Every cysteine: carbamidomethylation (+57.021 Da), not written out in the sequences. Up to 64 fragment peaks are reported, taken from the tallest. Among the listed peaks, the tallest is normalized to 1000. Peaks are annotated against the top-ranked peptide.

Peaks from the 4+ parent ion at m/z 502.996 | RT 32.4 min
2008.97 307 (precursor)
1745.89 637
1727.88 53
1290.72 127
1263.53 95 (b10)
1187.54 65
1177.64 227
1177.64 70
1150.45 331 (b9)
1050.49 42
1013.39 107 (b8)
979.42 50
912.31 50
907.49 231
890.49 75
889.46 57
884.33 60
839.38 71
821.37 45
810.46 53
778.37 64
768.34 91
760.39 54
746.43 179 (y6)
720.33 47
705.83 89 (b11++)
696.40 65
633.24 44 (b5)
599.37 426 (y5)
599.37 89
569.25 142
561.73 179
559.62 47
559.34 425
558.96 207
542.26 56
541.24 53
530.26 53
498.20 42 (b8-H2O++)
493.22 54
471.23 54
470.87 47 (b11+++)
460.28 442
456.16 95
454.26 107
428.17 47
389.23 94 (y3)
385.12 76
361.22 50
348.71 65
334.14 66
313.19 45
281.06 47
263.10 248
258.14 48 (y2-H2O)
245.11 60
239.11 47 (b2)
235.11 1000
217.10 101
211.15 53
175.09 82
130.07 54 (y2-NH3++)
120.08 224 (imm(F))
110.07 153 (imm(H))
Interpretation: THACYEHNHIFPLLEK
Est. probability: 0.85
Theoretical neutral mass: 2007.9625 Da
Bonds covered: 7 of 15
Probable co-eluting peptide: DFASCHLAQAPNHVVVSR/4 at m/z 502.75, with b2 263.10, b3 334.14, y3 361.22, y4 460.28, y7 810.46, y8 907.49, y11 1177.64, y12 1290.72, y16 1745.89

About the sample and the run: The digest was prepared with trypsin.